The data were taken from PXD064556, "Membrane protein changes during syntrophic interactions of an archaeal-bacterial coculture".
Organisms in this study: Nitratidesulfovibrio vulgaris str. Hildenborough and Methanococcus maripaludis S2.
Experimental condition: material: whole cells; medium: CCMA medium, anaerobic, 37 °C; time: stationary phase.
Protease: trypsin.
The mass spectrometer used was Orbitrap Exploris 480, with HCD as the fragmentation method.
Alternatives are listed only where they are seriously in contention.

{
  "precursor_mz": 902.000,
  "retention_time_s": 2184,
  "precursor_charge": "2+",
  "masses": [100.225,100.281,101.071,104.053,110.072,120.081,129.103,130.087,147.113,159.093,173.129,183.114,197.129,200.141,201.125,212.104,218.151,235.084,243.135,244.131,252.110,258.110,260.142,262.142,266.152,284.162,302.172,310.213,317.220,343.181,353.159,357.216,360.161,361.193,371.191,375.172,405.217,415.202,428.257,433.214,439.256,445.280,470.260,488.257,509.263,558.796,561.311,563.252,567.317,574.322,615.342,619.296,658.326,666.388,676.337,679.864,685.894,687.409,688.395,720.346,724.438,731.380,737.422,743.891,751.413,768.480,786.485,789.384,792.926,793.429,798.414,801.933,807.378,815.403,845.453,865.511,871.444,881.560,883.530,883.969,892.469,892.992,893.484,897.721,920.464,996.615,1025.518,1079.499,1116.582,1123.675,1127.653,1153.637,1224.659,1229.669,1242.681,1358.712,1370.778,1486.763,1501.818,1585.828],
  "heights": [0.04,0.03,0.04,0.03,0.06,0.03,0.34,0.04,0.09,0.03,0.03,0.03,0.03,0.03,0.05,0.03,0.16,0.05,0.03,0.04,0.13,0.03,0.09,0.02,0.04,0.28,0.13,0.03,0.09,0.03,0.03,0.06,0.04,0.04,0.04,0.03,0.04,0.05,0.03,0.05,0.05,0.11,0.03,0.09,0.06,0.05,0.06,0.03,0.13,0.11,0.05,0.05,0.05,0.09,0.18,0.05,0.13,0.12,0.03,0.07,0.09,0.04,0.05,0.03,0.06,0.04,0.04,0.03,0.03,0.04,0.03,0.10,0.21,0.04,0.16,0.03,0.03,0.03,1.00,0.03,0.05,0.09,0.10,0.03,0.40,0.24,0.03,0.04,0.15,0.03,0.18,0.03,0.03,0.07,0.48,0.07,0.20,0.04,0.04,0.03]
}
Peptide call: ISTMKDMLPVLEQVAK, 0.99
PTMs: none
Monoisotopic mass: 1801.9682 Da
Source protein: Chaperonin GroEL (groEL, Q72AL6)
Position in protein: 227-242
Observed mass: 1801.985 Da
Ions assigned:
y1+	147.113
y2+	218.151
y3+	317.220
y4+	445.280
y5+	574.322
y6+	687.409
y8+	883.530
y9+	996.615
y10+	1127.653
y11+	1242.681
y12+	1370.778
y12++	685.894
y13+	1501.818
y13++	751.413
y14++	801.933
y15++	845.453
b2+	201.125
b3+	302.172
b4+	433.214
b5+	561.311
b6+	676.337
b7+	807.378
b8+	920.464
b9++	509.263
b10+	1116.582
b10++	558.796
b11+	1229.669
b11++	615.342
b12+	1358.712
b12++	679.864
b13+	1486.763
b13++	743.891
b14+	1585.828
b14++	793.429
y1-H2O+	129.103
y1-NH3+	130.087
y2-H2O+	200.141
y4-NH3+	428.257
y8-H2O+	865.511
y14-H2O++	792.926
b2-H2O+	183.114
b3-H2O+	284.162
b4-H2O+	415.202
b6-H2O+	658.326
a2+	173.129
a4+	405.217
a8+	892.469
parent-H2O++	892.992
parent-NH3++	893.484
int PV	197.129
int LE	243.135
int KD	244.131
int EQ	258.110
int MK	260.142
int LPV	310.213
int TMK-H2O	343.181
int DML	360.161
int TMK	361.193
int LEQ	371.191
int MKD	375.172
int PVLE	439.256
int VLEQ	470.260
int KDML	488.257
int PVLEQ	567.317
int PVLEQV	666.388
imm. Q	101.071
imm. M	104.053